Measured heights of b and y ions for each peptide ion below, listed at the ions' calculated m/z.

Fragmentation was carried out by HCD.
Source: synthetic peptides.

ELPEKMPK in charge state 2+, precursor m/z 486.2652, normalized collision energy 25
147.113 <30> [y1]
243.134 <160> [b2]
244.166 <80> [y2]
365.202 <1000> [y6^2+]
375.206 <50> [y3]
421.744 <60> [y7^2+]
503.301 <40> [y4]
632.344 <40> [y5]
728.365 <30> [b6]
729.396 <670> [y6]

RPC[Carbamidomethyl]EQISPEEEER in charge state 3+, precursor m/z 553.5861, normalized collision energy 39
175.119 <270> [y1]
207.600 <20> [b3^2+]
254.161 <230> [b2]
272.121 <40> [b4^2+]
304.162 <250> [y2]
336.150 <50> [b5^2+]
392.692 <20> [b6^2+]
394.675 <240> [y6^2+]
414.192 <140> [b3]
433.204 <120> [y3]
436.208 <30> [b7^2+]
543.234 <470> [b4]
562.247 <310> [y4]
671.293 <990> [b5]
691.289 <320> [y5]
784.377 <190> [b6]
788.342 <1000> [y6]
871.409 <80> [b7]
875.374 <310> [y7]
988.458 <20> [y8]

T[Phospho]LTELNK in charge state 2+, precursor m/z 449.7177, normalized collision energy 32
147.113 <1000> [y1]
261.156 <620> [y2]
374.240 <520> [y3]
503.282 <240> [y4]
604.330 <790> [y5]
717.414 <280> [y6]

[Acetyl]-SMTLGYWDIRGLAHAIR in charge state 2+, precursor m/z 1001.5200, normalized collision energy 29
175.119 <190> [y1]
288.203 <20> [y2]
359.240 <20> [y3]
362.138 <50> [b3]
447.275 <20> [y8^2+]
475.222 <20> [b4]
496.299 <20> [y4]
503.817 <1000> [y9^2+]
532.244 <80> [b5]
561.331 <20> [y10^2+]
567.336 <20> [y5]
695.307 <30> [b6]
737.442 <70> [y7]
764.413 <30> [y13^2+]
820.955 <20> [y14^2+]
822.404 <60> [b14^2+]
857.922 <40> [b15^2+]
881.386 <10> [b7]
914.464 <40> [b16^2+]
936.999 <20> [y16^2+]
1006.627 <30> [y9]
1265.598 <20> [b10]
1827.921 <30> [b16]

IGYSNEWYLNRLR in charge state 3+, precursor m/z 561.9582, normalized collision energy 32
171.113 <60> [b2]
175.119 <50> [y1]
288.203 <10> [y2]
417.751 <20> [y6^2+]
510.791 <80> [y7^2+]
575.312 <20> [y8^2+]
632.333 <70> [y9^2+]
675.849 <300> [y10^2+]
757.381 <350> [y11^2+]
785.892 <1000> [y12^2+]

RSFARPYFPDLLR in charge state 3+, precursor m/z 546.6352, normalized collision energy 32
175.119 <330> [y1]
288.203 <20> [y2]
307.187 <70> [y5^2+]
309.677 <250> [b5^2+]
380.721 <10> [y6^2+]
391.209 <20> [b3]
401.287 <450> [y3]
439.735 <20> [b7^2+]
462.246 <50> [b4]
510.779 <20> [y8^2+]
513.269 <70> [b8^2+]
516.314 <30> [y4]
561.796 <10> [b9^2+]
613.367 <290> [y5]
618.347 <20> [b5]
619.309 <1000> [b10^2+]
624.348 <20> [y10^2+]
675.851 <270> [b11^2+]
697.883 <50> [y11^2+]
732.393 <170> [b12^2+]
741.399 <190> [y12^2+]
760.435 <80> [y6]
923.499 <20> [y7]
1020.551 <140> [y8]

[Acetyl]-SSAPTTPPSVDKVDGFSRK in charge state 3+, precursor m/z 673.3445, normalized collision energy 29
217.082 <80> [b2]
288.119 <110> [b3]
468.767 <20> [y8^2+]
594.336 <150> [y5]
667.857 <120> [y12^2+]
709.363 <50> [y6]
716.383 <1000> [y13^2+]
766.907 <200> [y14^2+]
808.431 <70> [y7]
817.431 <100> [y15^2+]
865.957 <690> [y16^2+]
936.526 <50> [y8]
1051.553 <40> [y9]
1334.706 <50> [y12]
1431.759 <20> [y13]

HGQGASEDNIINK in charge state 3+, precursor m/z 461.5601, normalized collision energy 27
147.113 <190> [y1]
162.077 <20> [b3^2+]
190.587 <70> [b4^2+]
195.088 <100> [b2]
226.106 <30> [b5^2+]
244.166 <30> [y4^2+]
261.156 <580> [y2]
269.622 <120> [b6^2+]
301.187 <20> [y5^2+]
323.146 <100> [b3]
374.240 <750> [y3]
380.168 <840> [b4]
448.678 <40> [b9^2+]
451.205 <1000> [b5]
466.738 <40> [y8^2+]
487.324 <210> [y4]
505.220 <50> [b10^2+]
538.237 <350> [b6]
601.367 <310> [y5]
667.279 <160> [b7]
716.394 <620> [y6]
782.306 <190> [b8]
845.436 <180> [y7]
896.349 <420> [b9]
932.468 <200> [y8]
1009.433 <110> [b10]

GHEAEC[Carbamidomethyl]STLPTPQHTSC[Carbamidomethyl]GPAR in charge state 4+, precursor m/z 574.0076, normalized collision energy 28
175.119 <30> [y1]
195.088 <30> [b2]
324.130 <30> [b3]
342.624 <70> [b6^2+]
386.140 <10> [b7^2+]
395.167 <30> [b4]
436.875 <190> [y12^3+]
443.203 <60> [y8^2+]
474.570 <20> [y13^3+]
493.206 <10> [b9^2+]
524.210 <100> [b5]
555.759 <900> [y10^2+]
606.283 <130> [y11^2+]
647.293 <70> [y6]
654.809 <1000> [y12^2+]
684.241 <100> [b6]
711.351 <120> [y13^2+]
748.341 <90> [y7]
761.875 <20> [y14^2+]
771.273 <40> [b7]
805.391 <10> [y15^2+]
872.320 <200> [b8]
885.400 <130> [y8]
985.404 <70> [b9]
1110.511 <80> [y10]